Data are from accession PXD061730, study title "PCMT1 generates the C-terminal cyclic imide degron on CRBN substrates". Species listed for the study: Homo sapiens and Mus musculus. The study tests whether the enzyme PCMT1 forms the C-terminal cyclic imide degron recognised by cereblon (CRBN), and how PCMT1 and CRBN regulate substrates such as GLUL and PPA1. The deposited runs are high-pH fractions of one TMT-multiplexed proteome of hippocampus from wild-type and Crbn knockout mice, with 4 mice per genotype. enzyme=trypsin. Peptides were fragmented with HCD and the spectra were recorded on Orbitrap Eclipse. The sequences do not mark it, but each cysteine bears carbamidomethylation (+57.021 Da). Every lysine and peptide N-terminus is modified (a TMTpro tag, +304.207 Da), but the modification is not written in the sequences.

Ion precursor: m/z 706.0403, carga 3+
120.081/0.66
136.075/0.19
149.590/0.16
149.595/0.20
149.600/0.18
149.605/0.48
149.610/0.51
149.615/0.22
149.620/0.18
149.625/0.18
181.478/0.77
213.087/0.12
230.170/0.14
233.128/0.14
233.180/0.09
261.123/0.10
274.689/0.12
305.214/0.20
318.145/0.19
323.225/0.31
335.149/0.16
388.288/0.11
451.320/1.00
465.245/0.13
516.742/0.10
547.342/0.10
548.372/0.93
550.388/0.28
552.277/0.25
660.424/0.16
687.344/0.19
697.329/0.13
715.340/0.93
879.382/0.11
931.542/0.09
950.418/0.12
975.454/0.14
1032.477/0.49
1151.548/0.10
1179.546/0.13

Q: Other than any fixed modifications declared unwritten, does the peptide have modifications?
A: No, nothing to report.

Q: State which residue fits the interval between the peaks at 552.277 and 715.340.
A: Peak-to-peak difference 163.063; matches tyrosine (Y), residue mass 163.063.

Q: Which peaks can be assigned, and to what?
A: {"immonium F": 120.08, "immonium Y": 136.08, "int. YP-CO": 233.13, "int. YP": 261.12, "y2 2+": 274.69, "tag ion": 305.21, "int. PYG": 318.15, "y1": 451.32, "b1": 465.25, "y2": 548.37, "b2": 552.28, "a3": 687.34, "b3-H2O": 697.33, "b3": 715.34, "b5": 975.45, "b6": 1032.48, "a7": 1151.55, "b7": 1179.55}

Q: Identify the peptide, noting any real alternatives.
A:
- CSYPYGFFLEPK (secure)

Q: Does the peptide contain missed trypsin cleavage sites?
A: There are none.

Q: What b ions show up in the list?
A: b1, b2, b3, b5, b6 and b7.

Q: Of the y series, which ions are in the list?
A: y1 and y2.

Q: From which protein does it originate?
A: Ankyrin repeat and IBR domain-containing protein 1 (ANKIB1, Q9P2G1, Homo sapiens), residues 662 to 673; it is shared, with other genes numbering 1.